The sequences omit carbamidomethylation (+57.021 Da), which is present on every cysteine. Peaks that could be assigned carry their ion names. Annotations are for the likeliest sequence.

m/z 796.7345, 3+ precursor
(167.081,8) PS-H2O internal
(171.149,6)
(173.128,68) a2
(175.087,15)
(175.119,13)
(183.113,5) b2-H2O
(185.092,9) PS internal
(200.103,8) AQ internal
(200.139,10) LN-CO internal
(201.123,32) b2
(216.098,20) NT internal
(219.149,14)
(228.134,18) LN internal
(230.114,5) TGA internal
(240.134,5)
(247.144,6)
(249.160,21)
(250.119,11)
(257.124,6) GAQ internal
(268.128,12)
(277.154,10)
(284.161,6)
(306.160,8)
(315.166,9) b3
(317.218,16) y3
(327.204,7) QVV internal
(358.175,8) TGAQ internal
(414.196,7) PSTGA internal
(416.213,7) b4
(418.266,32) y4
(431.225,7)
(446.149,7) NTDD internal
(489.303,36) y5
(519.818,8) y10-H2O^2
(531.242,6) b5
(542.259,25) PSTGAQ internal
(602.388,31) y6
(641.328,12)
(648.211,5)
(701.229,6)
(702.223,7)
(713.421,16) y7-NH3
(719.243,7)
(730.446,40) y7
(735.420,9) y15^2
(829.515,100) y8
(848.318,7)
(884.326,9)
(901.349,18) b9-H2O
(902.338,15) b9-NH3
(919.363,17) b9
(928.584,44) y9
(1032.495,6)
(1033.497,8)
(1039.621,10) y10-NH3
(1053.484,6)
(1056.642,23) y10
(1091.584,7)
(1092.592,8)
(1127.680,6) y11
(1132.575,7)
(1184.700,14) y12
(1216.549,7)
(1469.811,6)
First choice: SLNTDDSDAPSTGAQVVQIATGLK
Confidence: 0.99
Other possibilities: none in contention
Modifications: none
Elemental formula: C99H166N28O40
Calculated mass: 2387.1816 Da
Backbone bonds with an ion: 15 of 23
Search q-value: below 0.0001
Source protein: Talin 2 (EmuJ_001166200, A0A068XTY4)
Location: 1797-1820
Species: Echinococcus multilocularis
Measured neutral mass: 2387.182 Da
Order not fixed by the main ion series: S1-L2, D6-A9, P10-T12, G22-K24

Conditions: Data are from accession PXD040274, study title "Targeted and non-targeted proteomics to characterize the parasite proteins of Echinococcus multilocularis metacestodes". Biological source: Echinococcus multilocularis. The sample: material: metacestode vesicle tissue; method: nanoLC C18, Q Exactive, data-dependent label-free. Enzymatic digestion was performed using trypsin. Fragmented using HCD.